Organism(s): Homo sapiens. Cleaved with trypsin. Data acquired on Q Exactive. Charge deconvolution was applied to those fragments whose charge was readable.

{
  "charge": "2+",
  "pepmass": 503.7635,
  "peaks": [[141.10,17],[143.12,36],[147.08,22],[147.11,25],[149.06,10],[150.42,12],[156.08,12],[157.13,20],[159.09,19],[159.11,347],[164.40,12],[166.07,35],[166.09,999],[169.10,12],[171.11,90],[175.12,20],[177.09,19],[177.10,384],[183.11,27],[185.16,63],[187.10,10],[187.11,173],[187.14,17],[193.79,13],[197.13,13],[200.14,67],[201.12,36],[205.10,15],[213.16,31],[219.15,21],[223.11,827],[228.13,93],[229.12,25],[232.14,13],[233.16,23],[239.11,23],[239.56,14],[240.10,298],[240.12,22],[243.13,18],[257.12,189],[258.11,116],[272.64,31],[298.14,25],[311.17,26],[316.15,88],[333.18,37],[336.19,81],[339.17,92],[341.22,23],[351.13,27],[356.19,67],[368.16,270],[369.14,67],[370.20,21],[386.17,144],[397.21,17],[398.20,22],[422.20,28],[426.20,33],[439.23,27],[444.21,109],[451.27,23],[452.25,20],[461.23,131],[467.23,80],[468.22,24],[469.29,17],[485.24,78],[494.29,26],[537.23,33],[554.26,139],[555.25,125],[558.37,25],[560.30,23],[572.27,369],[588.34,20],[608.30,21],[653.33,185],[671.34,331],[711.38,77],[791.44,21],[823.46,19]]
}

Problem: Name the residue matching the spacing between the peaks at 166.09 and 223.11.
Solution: The residue mass of glycine (G) is 57.02, which matches the gap of 57.02.

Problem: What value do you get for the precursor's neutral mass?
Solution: The calculation (m/z − 1.00728) × 2 returns 1005.512 Da.

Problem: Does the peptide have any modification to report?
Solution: No modification to report.

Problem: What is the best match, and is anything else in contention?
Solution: SVEQQVIGF [99%]

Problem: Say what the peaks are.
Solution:
- y1 +F, 166.09
- y2 +G, 223.11
- y3 +I, 336.19
- b2 +SV, 187.11
- b3 +E, 316.15
- b4 +Q, 444.21
- b5 +Q, 572.27
- b6 +V, 671.34
- y2-H2O, 205.10
- b2-H2O, 169.10
- b3-H2O, 298.14
- b4-H2O, 426.20
- b5-H2O, 554.26
- b5-NH3, 555.25
- b6-H2O, 653.33
- a2, 159.11
- int(IG-CO), 143.12
- int(IG), 171.11
- int(VI-CO), 185.16
- int(QV-CO), 200.14
- int(VE-CO), 201.12
- int(VI), 213.16
- int(QV), 228.13
- int(VE), 229.12
- int(EQ-H2O), 240.10
- int(QQ), 257.12
- int(EQ), 258.11
- int(QVI), 341.22
- int(QQV), 356.19
- int(EQQ-H2O), 368.16
- int(EQQ), 386.17
- int(VEQQ), 485.24

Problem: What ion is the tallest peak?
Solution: mz=166.09; ion=y1; description=the last residue (F), charge 1+

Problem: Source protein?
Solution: BAG family molecular chaperone regulator 5 (BAG5, Q9UL15), residues 22 to 30.

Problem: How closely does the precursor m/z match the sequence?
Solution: A theoretical m/z of 503.7638 puts the error at -0.7 ppm.